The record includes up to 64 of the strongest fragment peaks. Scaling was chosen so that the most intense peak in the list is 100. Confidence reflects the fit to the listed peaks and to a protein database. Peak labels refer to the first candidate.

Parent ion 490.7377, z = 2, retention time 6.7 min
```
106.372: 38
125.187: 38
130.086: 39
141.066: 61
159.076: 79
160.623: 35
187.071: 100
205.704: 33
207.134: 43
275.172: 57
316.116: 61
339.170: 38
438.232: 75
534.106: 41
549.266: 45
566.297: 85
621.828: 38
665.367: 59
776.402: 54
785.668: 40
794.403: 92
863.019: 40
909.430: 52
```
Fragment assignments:
275.172,y(3) +GAK
438.232,y(4) +Y
566.297,y(5) +Q
665.367,y(6) +V
794.403,y(7) +E
909.430,y(8) +D
187.071,b(2) +AD
316.116,b(3) +E
130.086,y(1)-NH3
549.266,y(5)-NH3
776.402,y(7)-H2O
159.076,a(2)
Putative peptide: ADEVQYGAK (near certain)
Molecular formula: C42H65N11O16
Matched intensity: 64%
Bond coverage: 6 of 8
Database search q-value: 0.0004
Order taken from the database: G7-K9

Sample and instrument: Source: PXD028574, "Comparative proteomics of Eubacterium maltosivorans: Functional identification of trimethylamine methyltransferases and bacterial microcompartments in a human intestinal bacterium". Taxonomy: Eubacterium maltosivorans. Peptides were produced with trypsin as the protease. MS instrument: Orbitrap Exploris 480 | fragmentation: HCD.